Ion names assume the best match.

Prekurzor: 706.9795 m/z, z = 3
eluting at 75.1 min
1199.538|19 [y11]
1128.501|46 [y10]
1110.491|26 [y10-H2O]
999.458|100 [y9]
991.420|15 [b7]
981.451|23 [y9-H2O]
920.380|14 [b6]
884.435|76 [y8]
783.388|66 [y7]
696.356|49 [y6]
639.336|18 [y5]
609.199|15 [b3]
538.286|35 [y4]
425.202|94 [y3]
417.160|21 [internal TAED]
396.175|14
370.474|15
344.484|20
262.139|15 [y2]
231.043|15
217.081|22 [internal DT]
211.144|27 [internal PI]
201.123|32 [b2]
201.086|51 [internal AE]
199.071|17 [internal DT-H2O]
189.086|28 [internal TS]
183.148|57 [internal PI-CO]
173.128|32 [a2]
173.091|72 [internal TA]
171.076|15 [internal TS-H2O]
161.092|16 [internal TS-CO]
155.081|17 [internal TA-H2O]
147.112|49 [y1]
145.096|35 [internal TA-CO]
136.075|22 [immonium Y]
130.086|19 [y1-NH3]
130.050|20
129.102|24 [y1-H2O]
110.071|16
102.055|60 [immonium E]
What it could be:
- LSC[+305.0682]PITAEDTSGTLYDK (prob. 0.90)
Modifications: glutathionylation on C3; Monoisotopic mass: 2117.9133 Da; Backbone bonds with an ion: 13 of 16; Protein: Methionyl-tRNA formyltransferase (fmt, Q8X8F1); Position in protein: 155-171; Order not shown by the fragments: L1-S2, P4-T6

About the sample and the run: Experimental condition: material: cell-free expression reaction (PURE system); time: 16 h at 37 °C; extract: tryptic digest. The digest was prepared with trypsin. Mass spectrometer: Q Exactive.